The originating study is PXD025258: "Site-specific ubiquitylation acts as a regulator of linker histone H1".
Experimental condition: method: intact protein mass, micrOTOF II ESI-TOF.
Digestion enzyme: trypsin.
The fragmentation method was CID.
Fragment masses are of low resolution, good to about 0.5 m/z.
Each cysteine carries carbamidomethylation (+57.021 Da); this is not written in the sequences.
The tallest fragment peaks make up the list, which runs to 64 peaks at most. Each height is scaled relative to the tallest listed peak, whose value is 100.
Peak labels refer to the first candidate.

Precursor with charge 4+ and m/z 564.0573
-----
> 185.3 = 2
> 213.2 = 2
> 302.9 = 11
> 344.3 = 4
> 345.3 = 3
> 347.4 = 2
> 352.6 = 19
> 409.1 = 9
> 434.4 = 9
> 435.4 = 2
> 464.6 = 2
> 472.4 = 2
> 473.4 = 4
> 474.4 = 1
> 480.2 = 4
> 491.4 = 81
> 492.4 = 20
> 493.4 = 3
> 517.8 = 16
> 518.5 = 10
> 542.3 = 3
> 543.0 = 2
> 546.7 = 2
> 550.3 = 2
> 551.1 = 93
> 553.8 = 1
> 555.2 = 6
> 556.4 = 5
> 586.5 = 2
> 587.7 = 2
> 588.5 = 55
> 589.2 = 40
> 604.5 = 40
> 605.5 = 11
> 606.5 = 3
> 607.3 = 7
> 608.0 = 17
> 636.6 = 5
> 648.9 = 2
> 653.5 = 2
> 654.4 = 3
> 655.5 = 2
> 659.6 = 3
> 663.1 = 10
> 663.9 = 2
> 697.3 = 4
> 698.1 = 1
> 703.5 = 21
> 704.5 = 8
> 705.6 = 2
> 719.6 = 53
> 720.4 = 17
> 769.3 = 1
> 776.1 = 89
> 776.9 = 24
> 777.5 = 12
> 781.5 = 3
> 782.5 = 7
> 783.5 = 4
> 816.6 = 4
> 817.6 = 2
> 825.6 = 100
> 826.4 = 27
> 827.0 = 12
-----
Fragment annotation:
y4 434.4
y5 +G 491.4
y6 +I 604.5
y6++ 302.9
y7 +V 703.5
y7++ 352.6
y8 +I 816.6
y8++ 409.1
b11++ 663.1
b12++ +L 719.6
b13++ +I 776.1
b13+++ 517.8
b14++ +V 825.6
b14+++ 551.1
b15+++ +I 588.5
y5-H2O 473.4
y6-H2O 586.5
b5-H2O 607.3
y4 13C 435.4
y5-H2O 13C 474.4
y5 13C 492.4
y6 13C 605.5
y7 13C 704.5
y8 13C 817.6
Peptide: AM[+15.9949]KYDKDEVDLLIVIGSSLK (good, 90%)
Chemical formula: C100H169N23O33S | Matched intensity: 72% | Residues whose order the peaks leave open: A1-L11, S17-K20